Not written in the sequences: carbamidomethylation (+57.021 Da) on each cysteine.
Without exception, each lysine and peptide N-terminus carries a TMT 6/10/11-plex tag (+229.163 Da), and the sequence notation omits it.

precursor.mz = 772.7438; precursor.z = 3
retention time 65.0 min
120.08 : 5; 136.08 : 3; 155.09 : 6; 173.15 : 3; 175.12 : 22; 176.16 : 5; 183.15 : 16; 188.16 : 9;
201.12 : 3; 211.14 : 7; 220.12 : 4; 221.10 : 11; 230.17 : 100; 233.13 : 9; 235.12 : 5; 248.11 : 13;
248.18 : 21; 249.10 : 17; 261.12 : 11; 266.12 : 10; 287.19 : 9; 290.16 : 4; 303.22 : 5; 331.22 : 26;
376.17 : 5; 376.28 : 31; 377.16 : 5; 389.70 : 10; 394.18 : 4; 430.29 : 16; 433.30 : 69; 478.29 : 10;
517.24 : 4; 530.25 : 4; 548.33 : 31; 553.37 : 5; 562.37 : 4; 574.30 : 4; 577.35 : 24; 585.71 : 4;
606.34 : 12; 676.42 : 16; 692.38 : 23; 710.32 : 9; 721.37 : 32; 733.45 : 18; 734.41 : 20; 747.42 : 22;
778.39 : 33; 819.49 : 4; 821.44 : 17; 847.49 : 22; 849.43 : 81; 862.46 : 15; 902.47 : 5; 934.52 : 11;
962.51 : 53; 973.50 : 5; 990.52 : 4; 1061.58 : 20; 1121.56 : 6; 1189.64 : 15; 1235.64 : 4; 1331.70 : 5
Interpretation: TFQDGALVQHQQWDGK
Certainty: 0.99
PTMs: only the fixed ones
Molecular formula: C98[13C]8H160N26[15N]2O30
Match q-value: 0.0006
Protein: Fatty acid-binding protein 5 (Fabp5, Q05816)
Residues: 88-103
Protein's organism: Mus musculus
Stretches of unproven order: none
Peaks accounted for:
m/z 120.08: imm F
m/z 230.17: intact tag
m/z 266.12: internal QH
m/z 303.22: a1
m/z 331.22: b1
m/z 376.28: y1
m/z 394.18: internal QHQ
m/z 433.30: y2
m/z 478.29: b2
m/z 548.33: y3
m/z 606.34: b3
m/z 721.37: b4
m/z 734.41: y4
m/z 778.39: b5
m/z 821.44: a6
m/z 849.43: b6
m/z 862.46: y5
m/z 934.52: a7
m/z 962.51: b7
m/z 973.50: y6-NH3
m/z 990.52: y6
m/z 1061.58: b8
m/z 1189.64: b9

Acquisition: The analysed material came from Mus musculus. The sample: material: liver. For digestion, trypsin was used. What were the spectra measured on? Q Exactive HF.